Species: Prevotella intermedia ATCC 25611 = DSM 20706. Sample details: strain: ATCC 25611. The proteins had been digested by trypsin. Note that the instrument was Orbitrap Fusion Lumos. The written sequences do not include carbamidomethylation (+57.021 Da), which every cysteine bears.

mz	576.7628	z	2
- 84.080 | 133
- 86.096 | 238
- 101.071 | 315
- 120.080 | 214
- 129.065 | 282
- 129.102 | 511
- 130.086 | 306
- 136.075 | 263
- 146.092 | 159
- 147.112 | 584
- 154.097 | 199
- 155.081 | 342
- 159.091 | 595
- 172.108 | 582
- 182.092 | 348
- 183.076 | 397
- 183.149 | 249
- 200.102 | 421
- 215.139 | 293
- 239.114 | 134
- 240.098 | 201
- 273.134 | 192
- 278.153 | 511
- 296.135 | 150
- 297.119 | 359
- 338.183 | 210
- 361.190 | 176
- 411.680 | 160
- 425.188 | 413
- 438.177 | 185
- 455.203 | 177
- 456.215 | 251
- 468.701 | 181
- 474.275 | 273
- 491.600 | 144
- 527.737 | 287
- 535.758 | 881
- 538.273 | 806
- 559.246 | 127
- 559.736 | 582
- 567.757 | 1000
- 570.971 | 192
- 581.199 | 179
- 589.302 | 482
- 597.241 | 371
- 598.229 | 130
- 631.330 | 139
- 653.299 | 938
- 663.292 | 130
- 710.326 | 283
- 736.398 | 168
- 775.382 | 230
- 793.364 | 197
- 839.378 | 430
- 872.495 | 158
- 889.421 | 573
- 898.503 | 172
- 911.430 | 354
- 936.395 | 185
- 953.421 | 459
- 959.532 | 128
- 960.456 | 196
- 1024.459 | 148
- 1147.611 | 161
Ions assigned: 147.112 -> y1 | 278.153 -> y2 | 425.188 -> y3 | 538.273 -> y4 | 653.299 -> y5 | 839.378 -> y6 | 953.421 -> y7 | 1024.459 -> y8 | 200.102 -> b2 | 129.102 -> y1-H2O | 130.086 -> y1-NH3 | 361.190 -> y3-CH4SO | 474.275 -> y4-CH4SO | 589.302 -> y5-CH4SO | 775.382 -> y6-CH4SO | 411.680 -> y6-NH3++ | 889.421 -> y7-CH4SO | 936.395 -> y7-NH3 | 468.701 -> y7-NH3++ | 960.456 -> y8-CH4SO | 182.092 -> b2-H2O | 183.076 -> b2-NH3 | 296.135 -> b3-H2O | 297.119 -> b3-NH3 | 597.241 -> b5-H2O | 598.229 -> b5-NH3 | 710.326 -> b6-H2O | 101.071 -> a1 | 172.108 -> a2 | 567.757 -> precursor-H2O++ | 84.080 -> K-NH3 immonium | 86.096 -> L/I immonium | 159.091 -> W immonium
Best match: QANWDLM[Oxidation]MK
Reliability: strong, 95%
Close rivals: n/a
Mods: oxidation on M7
Formula: C49H77N13O15S2
Mass error: +0.6 ppm
Observed mass: 1151.511 Da